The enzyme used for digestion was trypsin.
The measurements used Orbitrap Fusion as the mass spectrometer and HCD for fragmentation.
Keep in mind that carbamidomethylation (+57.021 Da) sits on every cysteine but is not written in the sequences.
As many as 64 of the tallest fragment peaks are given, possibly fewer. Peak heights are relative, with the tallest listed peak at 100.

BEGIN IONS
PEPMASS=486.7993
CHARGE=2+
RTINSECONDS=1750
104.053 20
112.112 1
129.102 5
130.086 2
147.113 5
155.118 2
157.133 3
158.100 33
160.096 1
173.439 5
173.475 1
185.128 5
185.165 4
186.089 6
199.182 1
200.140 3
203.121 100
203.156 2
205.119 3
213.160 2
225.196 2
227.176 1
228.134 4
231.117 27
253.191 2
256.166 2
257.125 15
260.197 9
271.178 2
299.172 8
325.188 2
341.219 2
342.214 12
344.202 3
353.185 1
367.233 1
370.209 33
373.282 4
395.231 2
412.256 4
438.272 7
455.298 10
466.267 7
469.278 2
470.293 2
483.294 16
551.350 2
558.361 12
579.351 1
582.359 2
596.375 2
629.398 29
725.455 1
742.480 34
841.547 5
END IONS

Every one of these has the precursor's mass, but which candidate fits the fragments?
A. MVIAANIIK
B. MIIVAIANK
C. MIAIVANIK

A, which is MVIAANIIK. For the b and y ions, the match counts are 9 for A, 2 for B and 3 for C.

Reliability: firm, 99%
Peak assignments: 104.053 is immonium M; 129.102 is y1-H2O+; 130.086 is y1-NH3+; 147.113 is y1+; 157.133 is internal IA-CO; 185.128 is internal IA; 185.165 is internal VI-CO; 186.089 is internal AN; 199.182 is internal II-CO; 200.140 is internal NI-CO; 203.121 is a2+; 213.160 is internal VI; 227.176 is internal II; 228.134 is internal NI; 231.117 is b2+; 256.166 is internal IAA; 257.125 is internal AAN; 260.197 is y2+; 299.172 is internal ANI; 341.219 is internal NII; 344.202 is b3+; 370.209 is internal IAAN; 373.282 is y3+; 412.256 is internal ANII; 470.293 is y4-NH3+; 558.361 is y5+; 629.398 is y6+; 725.455 is y7-NH3+; 742.480 is y7+; 841.547 is y8+